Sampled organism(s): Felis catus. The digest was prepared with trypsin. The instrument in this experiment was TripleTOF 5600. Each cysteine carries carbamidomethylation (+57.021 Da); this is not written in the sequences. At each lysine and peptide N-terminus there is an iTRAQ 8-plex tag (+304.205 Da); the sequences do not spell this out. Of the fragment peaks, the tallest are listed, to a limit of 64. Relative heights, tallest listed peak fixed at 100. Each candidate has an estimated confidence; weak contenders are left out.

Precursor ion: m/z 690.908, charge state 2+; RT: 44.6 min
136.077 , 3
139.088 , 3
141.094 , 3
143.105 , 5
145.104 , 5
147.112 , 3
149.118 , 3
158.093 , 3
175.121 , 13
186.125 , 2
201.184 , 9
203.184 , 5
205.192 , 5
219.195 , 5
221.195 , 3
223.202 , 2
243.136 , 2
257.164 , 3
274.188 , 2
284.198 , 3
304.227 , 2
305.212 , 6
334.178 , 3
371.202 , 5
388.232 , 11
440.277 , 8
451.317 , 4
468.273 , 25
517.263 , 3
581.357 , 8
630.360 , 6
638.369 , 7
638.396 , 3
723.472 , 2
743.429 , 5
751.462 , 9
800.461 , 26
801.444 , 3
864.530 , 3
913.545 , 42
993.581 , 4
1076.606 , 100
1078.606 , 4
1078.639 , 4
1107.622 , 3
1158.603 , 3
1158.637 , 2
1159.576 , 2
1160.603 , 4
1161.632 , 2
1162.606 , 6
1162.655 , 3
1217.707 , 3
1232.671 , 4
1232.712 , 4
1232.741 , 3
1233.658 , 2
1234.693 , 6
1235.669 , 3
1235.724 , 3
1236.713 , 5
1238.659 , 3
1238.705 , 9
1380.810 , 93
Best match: YLGLLENVR 0.99
Modifications: only the fixed ones
Calculated mass: 1379.8080 Da
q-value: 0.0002
Observed mass: 1379.801 Da
Residues the ladder does not order: none
Labelled peaks:
136.077 , 3 (Imm-Y)
139.088 , 3 (?)
141.094 , 3 (?)
143.105 , 5 (?)
145.104 , 5 (?)
147.112 , 3 (?)
149.118 , 3 (?)
158.093 , 3 (y1-NH3)
175.121 , 13 (y1)
186.125 , 2 (?)
201.184 , 9 (?)
203.184 , 5 (?)
205.192 , 5 (?)
219.195 , 5 (?)
221.195 , 3 (?)
223.202 , 2 (?)
243.136 , 2 (?)
257.164 , 3 (y2-NH3)
274.188 , 2 (y2)
284.198 , 3 (internal LGL)
304.227 , 2 (?)
305.212 , 6 (whole tag)
334.178 , 3 (?)
371.202 , 5 (y3-NH3)
388.232 , 11 (y3)
440.277 , 8 (a1)
451.317 , 4 (?)
468.273 , 25 (b1)
517.263 , 3 (y4)
581.357 , 8 (b2)
630.360 , 6 (y5)
638.369 , 7 (b3)
638.396 , 3 (?)
723.472 , 2 (?)
743.429 , 5 (y6)
751.462 , 9 (b4)
800.461 , 26 (y7)
801.444 , 3 (?)
864.530 , 3 (b5)
913.545 , 42 (y8)
993.581 , 4 (b6)
1076.606 , 100 (?)
1078.606 , 4 (?)
1078.639 , 4 (?)
1107.622 , 3 (b7)
1158.603 , 3 (?)
1158.637 , 2 (?)
1159.576 , 2 (?)
1160.603 , 4 (?)
1161.632 , 2 (?)
1162.606 , 6 (?)
1162.655 , 3 (?)
1217.707 , 3 (?)
1232.671 , 4 (?)
1232.712 , 4 (?)
1232.741 , 3 (?)
1233.658 , 2 (?)
1234.693 , 6 (?)
1235.669 , 3 (?)
1235.724 , 3 (?)
1236.713 , 5 (?)
1238.659 , 3 (?)
1238.705 , 9 (?)
1380.810 , 93 (precursor)